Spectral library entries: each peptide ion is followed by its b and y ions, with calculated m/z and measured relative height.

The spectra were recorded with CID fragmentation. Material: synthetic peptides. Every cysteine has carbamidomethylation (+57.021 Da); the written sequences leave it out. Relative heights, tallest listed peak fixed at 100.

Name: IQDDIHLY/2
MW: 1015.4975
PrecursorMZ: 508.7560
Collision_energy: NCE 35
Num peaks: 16
182.08 3 y1
242.15 29 b2
295.17 7 y2
357.18 4 b3
361.68 8 b6^2
418.22 18 b7^2
432.22 8 y3
452.21 17 y7^2
472.20 9 b4
545.31 14 y4
585.29 2 b5
660.34 7 y5
722.35 9 b6
775.36 100 y6
835.43 6 b7
903.42 11 y7

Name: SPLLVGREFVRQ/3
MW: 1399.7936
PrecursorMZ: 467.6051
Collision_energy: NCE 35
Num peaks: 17
185.09 6 b2
298.18 12 b3
362.23 4 b7^2
402.25 3 y3
411.26 13 b4
417.73 2 y6^2
426.75 3 b8^2
446.24 24 y7^2
495.78 98 y8^2
500.28 1 b9^2
510.33 6 b5
549.31 2 y4
552.32 55 y9^2
608.86 100 y10^2
627.87 4 b11^2
657.39 6 y11^2
678.36 2 y5

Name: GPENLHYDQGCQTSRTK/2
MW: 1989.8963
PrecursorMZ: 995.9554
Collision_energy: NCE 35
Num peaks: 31
398.17 2 b4
469.23 1 y8^2
491.29 3 y4
511.25 2 b5
592.34 6 y5
648.31 25 b6
672.30 1 y11^2
720.40 8 y6
740.83 16 y12^2
794.33 6 b14^2
797.38 7 y13^2
811.37 29 b7
854.40 49 y14^2
872.38 8 b15^2
880.43 7 y7
918.92 16 y15^2
922.90 25 b16^2
926.40 91 b8
937.45 26 y8
967.44 6 y16^2
1054.46 10 b9
1065.51 100 y9
1111.48 3 b10
1180.54 33 y10
1271.51 4 b11
1343.60 45 y11
1399.57 4 b12
1480.66 35 y12
1500.62 2 b13
1587.65 2 b14
1593.74 4 y13

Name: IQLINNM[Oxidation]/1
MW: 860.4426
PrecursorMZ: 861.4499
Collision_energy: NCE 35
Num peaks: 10
242.15 3 b2
280.10 11 y2
355.23 28 b3
394.14 84 y3
468.32 19 b4
507.22 47 y4
582.36 29 b5
620.31 100 y5
696.40 37 b6
748.37 4 y6

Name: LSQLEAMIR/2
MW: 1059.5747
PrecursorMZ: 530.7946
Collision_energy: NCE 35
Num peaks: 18
175.12 12 y1
201.12 10 b2
288.20 29 y2
310.17 1 y5^2
329.18 24 b3
419.24 37 y3
430.74 88 y7^2
442.27 33 b4
474.25 22 y8^2
490.28 66 y4
571.31 24 b5
619.32 100 y5
642.35 21 b6
732.41 90 y6
773.39 17 b7
860.47 35 y7
886.47 19 b8
947.50 14 y8

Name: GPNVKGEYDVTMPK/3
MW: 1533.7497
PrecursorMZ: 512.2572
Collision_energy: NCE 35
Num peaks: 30
155.08 2 b2
244.17 16 y2
269.12 2 b3
277.16 1 b6^2
288.16 8 y5^2
341.68 5 b7^2
345.68 5 y6^2
368.19 11 b4
375.21 15 y3
423.21 10 b8^2
427.21 25 y7^2
476.25 100 y4
480.72 52 b9^2
491.73 6 y8^2
496.29 6 b5
530.26 29 b10^2
553.31 2 b6
575.32 44 y5
580.78 14 b11^2
584.29 22 y10^2
633.82 28 y11^2
646.30 8 b12^2
682.35 28 b7
690.35 92 y6
694.83 3 b13^2
739.37 1 y13^2
845.42 12 b8
853.41 9 y7
960.44 20 b9
1039.48 3 y9

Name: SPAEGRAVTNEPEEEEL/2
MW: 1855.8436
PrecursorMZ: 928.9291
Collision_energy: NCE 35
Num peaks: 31
385.17 4 b4
390.19 1 y3
519.23 3 y4
598.29 14 b6
605.30 1 b12^2
648.27 1 y5
669.33 11 b7
669.82 6 b13^2
708.34 2 y12^2
734.34 11 b14^2
736.85 2 y13^2
745.33 83 y6
768.40 65 b8
798.86 50 b15^2
801.37 2 y14^2
836.89 7 y15^2
863.38 49 b16^2
869.45 13 b9
874.37 18 y7
885.41 12 y16^2
983.49 30 b10
988.41 6 y8
1089.46 27 y9
1112.53 100 b11
1188.53 5 y10
1209.59 3 b12
1338.63 16 b13
1467.67 7 b14
1472.69 7 y13
1596.71 3 b15
1601.73 1 y14

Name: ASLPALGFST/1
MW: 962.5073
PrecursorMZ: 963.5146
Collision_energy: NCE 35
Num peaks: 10
440.25 2 b5
524.27 11 y5
553.33 13 b6
595.31 2 y6
610.36 8 b7
692.36 100 y7
757.42 59 b8
805.45 25 y8
844.46 44 b9
892.48 6 y9

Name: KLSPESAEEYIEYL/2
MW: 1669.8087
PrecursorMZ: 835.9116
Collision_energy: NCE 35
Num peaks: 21
295.17 13 y2
329.22 3 b3
424.21 5 y3
537.29 4 y4
555.31 4 b5
624.31 4 b11^2
642.35 3 b6
688.83 25 b12^2
700.36 5 y5
713.38 13 b7
770.36 100 b13^2
842.43 2 b8
958.44 3 y7
971.47 9 b9
1029.48 2 y8
1116.51 2 y9
1134.53 14 b10
1247.62 35 b11
1342.60 5 y11
1376.66 39 b12
1429.64 2 y12

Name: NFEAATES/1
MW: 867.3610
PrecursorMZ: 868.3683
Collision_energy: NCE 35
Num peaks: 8
391.16 7 b3
407.18 2 y4
462.20 10 b4
478.21 12 y5
533.24 40 b5
607.26 10 y6
634.28 48 b6
763.33 100 b7

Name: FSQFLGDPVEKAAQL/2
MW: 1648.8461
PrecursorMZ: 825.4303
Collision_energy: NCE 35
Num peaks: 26
260.16 3 y2
331.20 1 y3
363.17 3 b3
510.23 5 b4
530.33 6 y5
623.32 9 b5
624.82 5 b11^2
659.37 4 y6
660.34 11 b12^2
680.34 3 b6
695.85 16 b13^2
708.38 3 y13^2
751.90 19 y14^2
758.44 1 y7
759.88 100 b14^2
795.37 21 b7
855.49 27 y8
970.52 6 y9
991.49 7 b9
1027.54 22 y10
1120.53 8 b10
1140.63 7 y11
1248.63 3 b11
1287.69 3 y12
1319.66 8 b12
1390.70 28 b13

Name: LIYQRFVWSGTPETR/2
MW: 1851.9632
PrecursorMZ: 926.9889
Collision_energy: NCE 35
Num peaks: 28
276.17 31 y2
405.21 1 y3
467.22 4 y8^2
502.26 26 y4
518.30 2 b4
603.31 5 y5
660.33 26 y6
668.34 5 y11^2
674.40 23 b5
676.36 1 b11^2
724.89 2 b12^2
732.37 6 y12^2
747.36 41 y7
813.90 9 y13^2
821.47 14 b6
839.93 2 b14^2
870.45 5 y14^2
920.54 7 b7
933.44 33 y8
1032.51 33 y9
1106.61 25 b8
1179.58 68 y10
1193.65 13 b9
1250.67 9 b10
1335.68 2 y11
1351.72 49 b11
1577.81 100 b13
1678.86 11 b14

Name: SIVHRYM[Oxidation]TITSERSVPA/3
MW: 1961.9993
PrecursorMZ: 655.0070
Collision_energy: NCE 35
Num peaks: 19
187.11 3 y2
201.12 1 b2
437.25 1 b4
452.23 3 b7^2
502.75 4 b8^2
529.31 1 y5
559.29 5 b9^2
593.35 17 b5
609.82 2 b10^2
745.38 7 y7
756.42 1 b6
763.89 6 y13^2
832.41 30 y14^2
839.42 3 b14^2
846.43 18 y8
881.95 33 y15^2
888.96 100 b15^2
959.52 2 y9
1060.56 2 y10

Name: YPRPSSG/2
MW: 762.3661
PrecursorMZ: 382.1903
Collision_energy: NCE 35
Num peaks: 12
163.07 11 y2
250.10 1 y3
261.12 14 b2
301.16 78 b5^2
344.67 49 b6^2
347.16 23 y4
417.22 18 b3
503.26 57 y5
514.28 2 b4
600.31 100 y6
601.31 51 b5
688.34 10 b6